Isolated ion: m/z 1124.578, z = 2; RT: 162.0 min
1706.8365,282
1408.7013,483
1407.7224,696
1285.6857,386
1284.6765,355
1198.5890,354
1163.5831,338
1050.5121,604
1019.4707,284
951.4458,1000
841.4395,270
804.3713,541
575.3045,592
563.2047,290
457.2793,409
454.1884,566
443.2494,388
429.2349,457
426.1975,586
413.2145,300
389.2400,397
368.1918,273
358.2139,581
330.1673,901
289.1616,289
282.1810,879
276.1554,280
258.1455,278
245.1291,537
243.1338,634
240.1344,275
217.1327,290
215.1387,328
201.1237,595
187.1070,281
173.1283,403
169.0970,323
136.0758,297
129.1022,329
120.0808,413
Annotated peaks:
951.45	y8
330.17	internal SLE
282.18	b3-H2O
1407.72	y12
243.13	internal LE
1050.51	y9
201.12	internal SL
575.30	y5
358.21	internal PFI
804.37	y7
245.13	internal PF
429.23	b4
120.08	immonium F
457.28	internal PFIV
173.13	internal SL-CO
389.24	y3
443.25	internal SLEL
1163.58	y10
129.10	y1-H2O
215.14	internal LE-CO
169.10	b2-H2O
217.13	internal PF-CO
1706.84	y16
187.11	b2
276.16	y2
258.15	y2-H2O
841.44	b9
Shortlist:
#1 VSLELGGNAPFIVFNDADIEK 99%
Modified residues: none
Explained intensity: 73%
Cleavages seen: 11 of 20
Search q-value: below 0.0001
Protein match: Succinate-semialdehyde dehydrogenase (gabD, B4F284)
Neutral mass: 2247.141 Da

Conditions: Species in the dataset: Candida albicans and Proteus mirabilis HI4320. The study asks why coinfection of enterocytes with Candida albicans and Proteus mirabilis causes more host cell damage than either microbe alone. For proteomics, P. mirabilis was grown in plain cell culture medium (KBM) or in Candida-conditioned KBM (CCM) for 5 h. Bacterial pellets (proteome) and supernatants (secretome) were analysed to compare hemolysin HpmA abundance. Sample conditions: strain: HI4320; medium: KBM cell culture medium; treatment: none (unconditioned medium); time: 5 h. Cleavage enzyme: trypsin. The instrument was Q Exactive HF.